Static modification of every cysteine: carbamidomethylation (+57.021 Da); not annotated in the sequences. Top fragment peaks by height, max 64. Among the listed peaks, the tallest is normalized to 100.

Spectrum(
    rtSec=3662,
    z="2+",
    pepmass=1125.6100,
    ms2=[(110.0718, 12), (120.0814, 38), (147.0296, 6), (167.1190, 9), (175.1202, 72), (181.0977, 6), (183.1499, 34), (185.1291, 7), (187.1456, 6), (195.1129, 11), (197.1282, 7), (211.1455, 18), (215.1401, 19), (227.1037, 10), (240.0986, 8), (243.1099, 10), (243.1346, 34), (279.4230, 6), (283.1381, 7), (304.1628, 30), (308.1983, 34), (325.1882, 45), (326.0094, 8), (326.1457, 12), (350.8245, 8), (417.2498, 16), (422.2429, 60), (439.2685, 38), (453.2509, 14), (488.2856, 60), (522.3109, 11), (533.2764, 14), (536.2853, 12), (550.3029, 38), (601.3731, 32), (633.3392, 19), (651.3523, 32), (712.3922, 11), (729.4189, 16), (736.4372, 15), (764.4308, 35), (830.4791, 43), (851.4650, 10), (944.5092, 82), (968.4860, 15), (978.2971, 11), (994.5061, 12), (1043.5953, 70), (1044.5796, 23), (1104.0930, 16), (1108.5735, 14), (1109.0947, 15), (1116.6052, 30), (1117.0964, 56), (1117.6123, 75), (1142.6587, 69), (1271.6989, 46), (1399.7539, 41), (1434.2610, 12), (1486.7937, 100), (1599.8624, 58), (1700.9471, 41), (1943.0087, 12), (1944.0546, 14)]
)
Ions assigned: {"y13": 1486.7937, "y8": 944.5092, "y1": 175.1202, "y9": 1043.5953, "y10": 1142.6587, "y4": 488.2856, "b4": 422.2429, "y14": 1599.8624, "p-17^2": 1117.0964, "y11": 1271.6989, "PLN internal": 325.1882, "y7": 830.4791, "y15": 1700.9471, "y12": 1399.7539, "b5": 550.3029, "b7": 764.4308, "b3": 308.1983, "PL-28 internal": 183.1499, "LE internal": 243.1346, "b6": 651.3523, "y5": 601.3731, "y2": 304.1628, "p-18^2": 1116.6052, "b6-18": 633.3392, "TL internal": 215.1401, "PL internal": 211.1455, "y3": 417.2498, "y6": 729.4189, "a7": 736.4372, "b10": 1108.5735, "PLNQ internal": 453.2509, "b5-17": 533.2764, "y17": 1943.0087, "y6-17": 712.3922, "b2": 195.1129, "b8": 851.4650, "NQ internal": 243.1099, "a2": 167.1190, "TL-18 internal": 197.1282, "LA internal": 185.1291, "TL-28 internal": 187.1456}
Top hit: PPLNQTLSQEVVNTQLALER
Confidence in the match: secure, 99%
Mods: none | Molecular formula: C97H164N28O33 | Calculated mass: 2249.2016 Da | Error: +1.7 ppm | Explained intensity: 78% | Backbone bonds with an ion: 18 of 19 | From protein: Centrosomal protein of 76 kDa (CEP76, Q8TAP6) | Protein's organism: Homo sapiens | Order not shown by the fragments: none

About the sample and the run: Species of origin: Homo sapiens. Precursors were fragmented using HCD.